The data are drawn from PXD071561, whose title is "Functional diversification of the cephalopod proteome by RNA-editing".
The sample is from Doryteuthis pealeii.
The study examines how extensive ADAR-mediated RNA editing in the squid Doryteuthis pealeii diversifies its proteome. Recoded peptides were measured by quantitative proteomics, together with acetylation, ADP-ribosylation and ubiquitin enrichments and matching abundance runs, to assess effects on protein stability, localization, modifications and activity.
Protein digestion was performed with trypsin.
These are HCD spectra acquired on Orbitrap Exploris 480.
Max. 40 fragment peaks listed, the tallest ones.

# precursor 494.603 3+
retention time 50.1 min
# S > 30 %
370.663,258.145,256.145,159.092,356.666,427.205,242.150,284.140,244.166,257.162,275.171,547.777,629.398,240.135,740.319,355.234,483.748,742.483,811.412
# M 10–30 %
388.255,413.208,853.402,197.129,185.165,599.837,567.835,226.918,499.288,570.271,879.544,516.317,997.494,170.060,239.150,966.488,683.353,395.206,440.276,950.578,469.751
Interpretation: PWTM(ox)AHLIQIQK
ID confidence: almost certain, 99%
Could also be: n/a
Calculated mass: 1480.7861 Da | Share of listed intensity explained: 71% | Bond coverage: 8 of 11 | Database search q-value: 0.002 | Measured neutral mass: 1480.787 Da | Residues the ladder does not order: P1-W2, T3-M4, Q11-K12
Peak annotations: W immonium (159.092), int. IQ (242.150), a2 (256.145), y2-H2O (257.162), y2-NH3 (258.145), y2 (275.171), b2 (284.140), int. LIQ (355.234), b6²⁺ (370.663), y3 (388.255), b7²⁺ (427.205), y7²⁺ (440.276), b8²⁺ (483.748), y4-NH3 (499.288), y4 (516.317), b9²⁺ (547.777), y10-CH4SO²⁺ (567.835), y10²⁺ (599.837), y5 (629.398), b6 (740.319), y6 (742.483), b7 (853.402), y7 (879.544), y8 (950.578), b8 (966.488)